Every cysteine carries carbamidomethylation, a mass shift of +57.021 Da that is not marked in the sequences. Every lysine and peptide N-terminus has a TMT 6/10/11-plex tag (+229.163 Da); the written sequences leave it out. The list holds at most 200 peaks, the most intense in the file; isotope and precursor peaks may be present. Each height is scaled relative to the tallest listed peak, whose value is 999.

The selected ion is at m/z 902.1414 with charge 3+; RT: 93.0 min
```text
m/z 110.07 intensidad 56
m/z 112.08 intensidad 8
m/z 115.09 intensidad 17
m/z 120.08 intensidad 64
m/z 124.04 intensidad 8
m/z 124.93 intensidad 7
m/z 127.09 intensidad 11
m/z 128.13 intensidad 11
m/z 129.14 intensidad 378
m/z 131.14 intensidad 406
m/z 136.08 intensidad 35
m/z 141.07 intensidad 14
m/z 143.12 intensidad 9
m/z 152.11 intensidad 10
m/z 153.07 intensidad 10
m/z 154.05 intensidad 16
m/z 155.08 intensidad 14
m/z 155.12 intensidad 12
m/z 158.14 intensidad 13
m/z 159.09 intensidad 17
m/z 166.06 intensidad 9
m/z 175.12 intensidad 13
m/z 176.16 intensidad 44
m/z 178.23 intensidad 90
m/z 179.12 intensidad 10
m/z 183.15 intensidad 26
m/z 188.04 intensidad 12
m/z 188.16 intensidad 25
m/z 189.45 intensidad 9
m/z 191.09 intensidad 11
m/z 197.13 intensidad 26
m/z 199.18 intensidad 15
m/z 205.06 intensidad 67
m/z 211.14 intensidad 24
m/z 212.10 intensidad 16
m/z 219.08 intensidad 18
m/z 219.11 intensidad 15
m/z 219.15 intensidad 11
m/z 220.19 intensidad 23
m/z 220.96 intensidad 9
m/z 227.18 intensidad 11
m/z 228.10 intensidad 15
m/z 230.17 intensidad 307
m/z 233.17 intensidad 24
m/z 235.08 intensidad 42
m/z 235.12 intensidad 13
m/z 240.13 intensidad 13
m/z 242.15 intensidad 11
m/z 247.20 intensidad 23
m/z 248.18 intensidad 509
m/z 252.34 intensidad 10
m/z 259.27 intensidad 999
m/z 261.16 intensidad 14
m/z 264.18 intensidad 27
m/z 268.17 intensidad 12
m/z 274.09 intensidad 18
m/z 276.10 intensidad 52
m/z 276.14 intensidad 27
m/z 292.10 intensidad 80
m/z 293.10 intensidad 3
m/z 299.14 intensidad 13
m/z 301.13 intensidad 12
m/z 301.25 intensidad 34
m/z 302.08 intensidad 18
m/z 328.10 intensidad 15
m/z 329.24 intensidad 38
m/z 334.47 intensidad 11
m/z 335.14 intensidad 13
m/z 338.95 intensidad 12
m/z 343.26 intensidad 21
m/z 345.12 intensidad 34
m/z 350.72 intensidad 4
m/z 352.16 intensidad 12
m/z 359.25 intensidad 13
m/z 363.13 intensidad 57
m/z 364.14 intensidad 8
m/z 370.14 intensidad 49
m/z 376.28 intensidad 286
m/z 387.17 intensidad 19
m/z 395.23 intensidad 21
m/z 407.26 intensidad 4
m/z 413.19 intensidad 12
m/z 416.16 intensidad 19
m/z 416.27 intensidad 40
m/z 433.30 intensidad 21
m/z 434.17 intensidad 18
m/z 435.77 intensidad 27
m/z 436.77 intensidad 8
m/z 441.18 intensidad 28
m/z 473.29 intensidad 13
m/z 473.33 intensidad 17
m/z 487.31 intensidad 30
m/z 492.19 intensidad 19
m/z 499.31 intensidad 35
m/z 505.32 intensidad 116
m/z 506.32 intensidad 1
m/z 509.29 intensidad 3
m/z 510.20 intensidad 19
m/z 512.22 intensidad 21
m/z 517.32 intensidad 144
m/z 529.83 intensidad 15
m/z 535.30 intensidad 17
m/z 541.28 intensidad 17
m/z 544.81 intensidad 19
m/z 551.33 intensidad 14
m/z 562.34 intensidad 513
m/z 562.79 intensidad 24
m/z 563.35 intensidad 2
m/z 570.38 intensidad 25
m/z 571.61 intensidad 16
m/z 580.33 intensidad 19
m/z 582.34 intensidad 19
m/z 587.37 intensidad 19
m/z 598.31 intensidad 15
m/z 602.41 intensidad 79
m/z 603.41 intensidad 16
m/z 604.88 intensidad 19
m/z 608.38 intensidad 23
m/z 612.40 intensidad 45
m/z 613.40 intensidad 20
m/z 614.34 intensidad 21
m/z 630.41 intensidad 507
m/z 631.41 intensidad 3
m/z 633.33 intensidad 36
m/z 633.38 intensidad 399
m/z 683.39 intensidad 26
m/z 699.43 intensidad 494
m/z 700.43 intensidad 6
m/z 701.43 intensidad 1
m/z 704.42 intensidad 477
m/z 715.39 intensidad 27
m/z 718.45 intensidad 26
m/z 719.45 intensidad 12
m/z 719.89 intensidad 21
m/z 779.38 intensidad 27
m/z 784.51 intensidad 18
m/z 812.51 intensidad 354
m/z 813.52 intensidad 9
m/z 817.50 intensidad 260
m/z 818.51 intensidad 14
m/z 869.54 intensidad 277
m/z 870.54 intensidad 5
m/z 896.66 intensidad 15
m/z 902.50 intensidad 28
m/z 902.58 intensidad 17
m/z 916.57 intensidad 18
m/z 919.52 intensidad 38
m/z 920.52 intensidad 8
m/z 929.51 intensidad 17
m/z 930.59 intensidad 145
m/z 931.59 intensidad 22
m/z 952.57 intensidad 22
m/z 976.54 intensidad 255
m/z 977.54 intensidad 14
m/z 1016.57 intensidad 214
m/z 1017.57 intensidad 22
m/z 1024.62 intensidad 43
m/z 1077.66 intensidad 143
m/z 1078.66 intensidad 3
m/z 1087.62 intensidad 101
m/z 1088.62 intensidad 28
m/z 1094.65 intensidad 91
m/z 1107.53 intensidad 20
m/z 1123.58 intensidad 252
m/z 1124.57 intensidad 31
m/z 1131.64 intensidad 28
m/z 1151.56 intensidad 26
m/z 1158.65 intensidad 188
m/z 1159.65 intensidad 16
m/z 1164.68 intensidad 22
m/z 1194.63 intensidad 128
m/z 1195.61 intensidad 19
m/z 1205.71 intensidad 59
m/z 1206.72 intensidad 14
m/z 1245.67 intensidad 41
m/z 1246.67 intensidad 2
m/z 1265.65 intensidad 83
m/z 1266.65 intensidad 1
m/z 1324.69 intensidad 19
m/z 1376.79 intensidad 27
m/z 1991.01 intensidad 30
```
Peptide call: VSTICIGM(+31.99)AASM(+15.99)GAFLLAAGEK
Confidence: probable, 85%
Alternatives: none close
Modified residues: dioxidation on M8 and oxidation on M12 | Theoretical neutral mass: 2703.4051 Da | Precursor mass error: -1.0 ppm | Bonds covered: 15 of 21 | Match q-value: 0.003 | Residues whose order the peaks leave open: C5-M8, S11-M12, G13-A14
Labelled peaks: 562.34 (y3); 630.41 (b4); 704.42 (y5); 131.14 (tag reporter); 633.38 (y4); 129.14 (tag reporter); 230.17 (whole tag); 376.28 (y1); 817.50 (y6); 1123.58 (b8); 930.59 (y7); 517.32 (b3); 1077.66 (y8); 505.32 (y2); 1265.65 (b10); 292.10 (int. GM(+31.99)A); 602.41 (a4); 120.08 (imm. F); 1205.71 (y10); 363.13 (int. GM(+31.99)AA); 276.10 (int. M(+15.99)GA); 612.40 (b4-H2O); 416.27 (b2); 329.24 (b1); 499.31 (b3-H2O); 301.25 (a1); 487.31 (y2-H2O); 276.14 (int. GAF); 931.59 (y7 isotope); 613.40 (b4-H2O isotope); 603.41 (a4 isotope); 818.51 (y6 isotope); 1206.72 (y10 isotope); 359.25 (y1-NH3); 128.13 (tag reporter); 364.14 (int. GM(+31.99)AA isotope); 293.10 (int. GM(+31.99)A isotope); 631.41 (b4 isotope); 1078.66 (y8 isotope); 563.35 (y3 isotope); 506.32 (y2 isotope); 1266.65 (b10 isotope)

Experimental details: The sample was obtained from Bacillus subtilis PY79. Experimental condition: strain: PY79; material: mature spores; extract: high pH reversed-phase peptide fraction; fraction: 7. Protein cleavage by trypsin. The measurements were made on Orbitrap Fusion.